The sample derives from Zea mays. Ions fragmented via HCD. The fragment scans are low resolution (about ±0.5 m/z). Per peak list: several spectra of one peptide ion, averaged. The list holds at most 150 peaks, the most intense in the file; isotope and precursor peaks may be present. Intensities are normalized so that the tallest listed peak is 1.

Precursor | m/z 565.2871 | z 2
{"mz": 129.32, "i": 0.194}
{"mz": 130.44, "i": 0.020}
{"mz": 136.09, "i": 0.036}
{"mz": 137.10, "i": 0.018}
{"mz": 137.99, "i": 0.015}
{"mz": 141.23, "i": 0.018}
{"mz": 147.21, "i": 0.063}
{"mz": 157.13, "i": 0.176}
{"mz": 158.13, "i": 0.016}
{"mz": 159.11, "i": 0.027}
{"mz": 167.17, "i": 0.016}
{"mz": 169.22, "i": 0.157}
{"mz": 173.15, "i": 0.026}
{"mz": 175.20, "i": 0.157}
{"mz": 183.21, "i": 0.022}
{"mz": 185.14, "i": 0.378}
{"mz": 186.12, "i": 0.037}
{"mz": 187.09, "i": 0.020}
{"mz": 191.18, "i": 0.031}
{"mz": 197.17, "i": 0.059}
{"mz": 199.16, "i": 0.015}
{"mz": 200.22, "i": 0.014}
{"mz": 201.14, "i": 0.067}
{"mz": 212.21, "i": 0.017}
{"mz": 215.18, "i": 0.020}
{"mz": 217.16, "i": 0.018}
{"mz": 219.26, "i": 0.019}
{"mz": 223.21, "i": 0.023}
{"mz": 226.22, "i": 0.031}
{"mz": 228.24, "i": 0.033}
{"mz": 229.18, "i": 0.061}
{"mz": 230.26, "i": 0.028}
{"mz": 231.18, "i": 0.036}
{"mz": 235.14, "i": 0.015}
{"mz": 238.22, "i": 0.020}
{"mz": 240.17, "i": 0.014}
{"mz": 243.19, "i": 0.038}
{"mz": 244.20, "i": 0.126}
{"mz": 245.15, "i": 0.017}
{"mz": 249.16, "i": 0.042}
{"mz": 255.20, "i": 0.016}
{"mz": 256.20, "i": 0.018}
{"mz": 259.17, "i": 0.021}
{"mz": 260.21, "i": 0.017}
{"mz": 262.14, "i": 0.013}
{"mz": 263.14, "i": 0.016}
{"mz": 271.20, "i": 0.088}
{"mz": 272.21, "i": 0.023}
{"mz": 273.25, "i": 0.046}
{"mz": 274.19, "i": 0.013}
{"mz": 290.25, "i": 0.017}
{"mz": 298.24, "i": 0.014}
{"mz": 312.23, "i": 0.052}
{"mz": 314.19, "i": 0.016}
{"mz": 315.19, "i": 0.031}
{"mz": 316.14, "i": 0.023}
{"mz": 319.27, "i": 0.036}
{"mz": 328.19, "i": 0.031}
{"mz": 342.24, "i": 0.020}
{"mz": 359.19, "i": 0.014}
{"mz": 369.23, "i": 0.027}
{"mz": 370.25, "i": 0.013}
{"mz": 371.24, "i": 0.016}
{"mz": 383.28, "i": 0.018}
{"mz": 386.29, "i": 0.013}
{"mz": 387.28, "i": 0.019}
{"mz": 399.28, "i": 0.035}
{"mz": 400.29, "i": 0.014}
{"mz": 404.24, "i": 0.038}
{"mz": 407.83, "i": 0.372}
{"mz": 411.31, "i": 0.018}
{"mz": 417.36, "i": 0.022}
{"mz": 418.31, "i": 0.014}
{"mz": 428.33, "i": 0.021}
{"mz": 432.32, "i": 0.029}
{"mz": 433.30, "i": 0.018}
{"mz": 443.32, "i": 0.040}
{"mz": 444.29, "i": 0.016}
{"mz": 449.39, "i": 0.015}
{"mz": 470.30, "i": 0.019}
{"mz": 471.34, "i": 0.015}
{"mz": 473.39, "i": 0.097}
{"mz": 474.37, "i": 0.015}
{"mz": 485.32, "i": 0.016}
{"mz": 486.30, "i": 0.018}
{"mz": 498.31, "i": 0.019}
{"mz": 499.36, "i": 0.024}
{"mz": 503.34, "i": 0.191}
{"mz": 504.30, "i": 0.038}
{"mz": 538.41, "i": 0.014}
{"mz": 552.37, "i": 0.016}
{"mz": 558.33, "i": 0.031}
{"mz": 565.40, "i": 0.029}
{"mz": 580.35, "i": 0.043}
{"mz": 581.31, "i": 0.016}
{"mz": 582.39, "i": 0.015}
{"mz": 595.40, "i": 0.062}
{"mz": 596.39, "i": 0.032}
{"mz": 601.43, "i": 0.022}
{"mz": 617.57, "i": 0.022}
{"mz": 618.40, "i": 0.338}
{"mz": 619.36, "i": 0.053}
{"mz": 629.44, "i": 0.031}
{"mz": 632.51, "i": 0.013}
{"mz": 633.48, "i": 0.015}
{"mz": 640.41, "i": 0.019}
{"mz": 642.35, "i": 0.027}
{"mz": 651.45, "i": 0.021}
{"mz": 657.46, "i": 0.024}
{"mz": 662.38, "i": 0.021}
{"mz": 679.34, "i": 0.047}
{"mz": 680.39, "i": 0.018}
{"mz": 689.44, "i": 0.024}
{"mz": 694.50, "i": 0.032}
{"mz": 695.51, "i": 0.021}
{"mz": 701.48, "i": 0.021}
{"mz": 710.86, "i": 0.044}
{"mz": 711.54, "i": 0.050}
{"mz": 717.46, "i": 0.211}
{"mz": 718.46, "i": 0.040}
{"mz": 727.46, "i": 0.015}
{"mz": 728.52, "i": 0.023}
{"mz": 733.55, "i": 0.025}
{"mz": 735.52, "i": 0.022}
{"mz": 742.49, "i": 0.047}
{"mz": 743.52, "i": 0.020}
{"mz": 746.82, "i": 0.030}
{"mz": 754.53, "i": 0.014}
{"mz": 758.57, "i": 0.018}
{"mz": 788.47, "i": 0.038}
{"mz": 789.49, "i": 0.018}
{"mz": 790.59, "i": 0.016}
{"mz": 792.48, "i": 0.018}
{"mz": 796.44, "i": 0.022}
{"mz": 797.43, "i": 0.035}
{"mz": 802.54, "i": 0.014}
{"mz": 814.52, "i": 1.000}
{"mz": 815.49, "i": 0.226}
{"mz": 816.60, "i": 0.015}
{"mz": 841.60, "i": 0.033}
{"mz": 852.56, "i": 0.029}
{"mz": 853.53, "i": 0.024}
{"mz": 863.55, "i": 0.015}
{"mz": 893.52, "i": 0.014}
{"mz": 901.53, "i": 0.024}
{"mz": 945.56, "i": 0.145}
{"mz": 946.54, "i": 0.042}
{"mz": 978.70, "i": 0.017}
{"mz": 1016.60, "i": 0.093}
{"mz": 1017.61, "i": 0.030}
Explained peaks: 175.20 -> y(1), 404.24 -> y(3), 503.34 -> y(4), 618.40 -> y(5), 717.46 -> y(6), 814.52 -> y(7), 407.83 -> y(7)²⁺, 945.56 -> y(8), 473.39 -> y(8)²⁺, 1016.60 -> y(9), 185.14 -> b(2), 273.25 -> y(2)-NH3, 796.44 -> y(7)-H2O, 797.43 -> y(7)-NH3, 157.13 -> y(1)-H2O or a(2), 504.30 -> y(4) isotope, 619.36 -> y(5) isotope, 718.46 -> y(6) isotope, 815.49 -> y(7) isotope, 946.54 -> y(8) isotope, 1017.61 -> y(9) isotope
Rank 1: IAMPVDVNDR, confident, 99%
Calculated mass: 1128.5597 Da | Explained intensity: 51% | Cleavages seen: 8 of 9